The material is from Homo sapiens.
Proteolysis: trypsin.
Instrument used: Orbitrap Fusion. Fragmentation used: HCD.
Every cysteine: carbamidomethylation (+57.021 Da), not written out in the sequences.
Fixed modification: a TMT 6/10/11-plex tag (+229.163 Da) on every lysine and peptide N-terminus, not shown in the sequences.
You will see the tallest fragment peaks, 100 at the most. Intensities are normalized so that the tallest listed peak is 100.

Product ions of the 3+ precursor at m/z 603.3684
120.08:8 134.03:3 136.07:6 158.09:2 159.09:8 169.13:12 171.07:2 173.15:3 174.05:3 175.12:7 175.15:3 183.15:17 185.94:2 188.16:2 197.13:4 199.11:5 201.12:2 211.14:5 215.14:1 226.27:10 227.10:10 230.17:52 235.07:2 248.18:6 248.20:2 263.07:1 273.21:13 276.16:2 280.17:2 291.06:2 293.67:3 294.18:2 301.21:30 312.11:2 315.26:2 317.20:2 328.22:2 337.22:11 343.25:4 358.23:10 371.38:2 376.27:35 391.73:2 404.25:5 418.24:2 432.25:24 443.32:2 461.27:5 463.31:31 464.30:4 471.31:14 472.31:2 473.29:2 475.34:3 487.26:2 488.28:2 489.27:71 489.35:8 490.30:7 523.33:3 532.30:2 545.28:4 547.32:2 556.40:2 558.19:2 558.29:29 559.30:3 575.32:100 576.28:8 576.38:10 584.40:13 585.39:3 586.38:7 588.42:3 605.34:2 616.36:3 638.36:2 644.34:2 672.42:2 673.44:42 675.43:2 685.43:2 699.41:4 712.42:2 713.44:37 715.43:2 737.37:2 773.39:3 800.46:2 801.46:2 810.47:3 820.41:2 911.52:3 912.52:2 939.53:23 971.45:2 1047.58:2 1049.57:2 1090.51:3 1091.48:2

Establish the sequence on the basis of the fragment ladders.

Since the precursor at m/z 603.3684 has charge 3+, its neutral mass is 1807.083 Da.

The y ions, taken from the C-terminus, build up from water plus a proton (19.018):
y1 376.27: +357.25 = K(+229.16)
y2 463.31: +87.04 = S
y3 576.38: +113.07 = L/I
y4 673.44: +97.06 = P
Interval from the last y ion to the full peptide (MH+): 1134.65 = a gap, left open

Series: b; read from: N-terminus; start: a proton (1.007):
b1 358.23: +357.22 = Q with the terminal +229.16
b2 471.31: +113.08 = L/I
b3 584.40: +113.09 = L/I
b4 713.44: +129.04 = E
b6 939.53: +226.09 = tentatively E + P, order unknown

Given the precursor mass, the b ion at 939.53 and the y ion at 673.44 break bonds that are 196.13 apart: tentatively P + V, order unknown

Sequence with mass gaps: QLLE{226.09}{196.13}PLSK. Any L could be I.

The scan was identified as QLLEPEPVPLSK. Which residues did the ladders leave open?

PE weighs 226.095, for the gap of 226.09.
PV weighs 196.121, for the gap of 196.13.
Total: 1807.086 Da calculated, 1807.083 Da from the precursor.

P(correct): 0.99
Annotated peaks: tag ion 230.17, y4-H2O²⁺ 328.22, y4²⁺ 337.22, b1 358.23, y1 376.27, a2 443.32, y2 463.31, b2 471.31, a3 556.40, y3 576.38, b3 584.40, y4 673.44, b4 713.44, b6 939.53